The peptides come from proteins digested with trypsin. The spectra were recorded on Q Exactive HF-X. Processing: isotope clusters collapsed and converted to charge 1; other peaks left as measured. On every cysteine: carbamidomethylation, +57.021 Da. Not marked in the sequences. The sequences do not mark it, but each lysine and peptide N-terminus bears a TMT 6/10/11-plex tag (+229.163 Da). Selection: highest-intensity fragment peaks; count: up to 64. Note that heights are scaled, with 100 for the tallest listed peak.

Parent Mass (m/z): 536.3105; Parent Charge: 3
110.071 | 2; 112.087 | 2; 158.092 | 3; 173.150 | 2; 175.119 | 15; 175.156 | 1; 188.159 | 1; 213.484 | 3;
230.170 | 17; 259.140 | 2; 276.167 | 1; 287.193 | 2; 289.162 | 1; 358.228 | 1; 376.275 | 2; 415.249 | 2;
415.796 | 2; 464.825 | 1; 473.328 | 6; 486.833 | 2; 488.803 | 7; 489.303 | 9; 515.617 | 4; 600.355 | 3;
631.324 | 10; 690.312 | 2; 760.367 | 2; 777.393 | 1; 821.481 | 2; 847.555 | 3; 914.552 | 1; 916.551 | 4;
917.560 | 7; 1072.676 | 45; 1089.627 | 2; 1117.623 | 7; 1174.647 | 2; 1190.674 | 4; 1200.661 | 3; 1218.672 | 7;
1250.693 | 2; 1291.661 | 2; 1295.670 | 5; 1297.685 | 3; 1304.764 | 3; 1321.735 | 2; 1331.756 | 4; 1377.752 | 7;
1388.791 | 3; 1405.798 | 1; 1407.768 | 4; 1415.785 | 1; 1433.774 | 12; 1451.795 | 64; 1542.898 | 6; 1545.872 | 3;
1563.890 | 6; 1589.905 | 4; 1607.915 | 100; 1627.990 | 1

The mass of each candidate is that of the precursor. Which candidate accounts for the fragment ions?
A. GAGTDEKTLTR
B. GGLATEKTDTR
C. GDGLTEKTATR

A, GAGTDEKTLTR. Matches among the b and y ions: 12 for A, 4 for B and 4 for C.

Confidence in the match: 0.99
Peak annotations: immonium R-NH3 = 112.087, y1-NH3 = 158.092, y1 = 175.119, tag ion = 230.170, y2-NH3 = 259.140, y2 = 276.167, b1 = 287.193, b2 = 358.228, b3 = 415.249, y6²⁺ = 488.803, b5 = 631.324, b6 = 760.367, y5 = 847.555, a7 = 1089.627, b7 = 1117.623, a8 = 1190.674, b8-H2O = 1200.661, b8 = 1218.672, b9 = 1331.756, b10-NH3 = 1415.785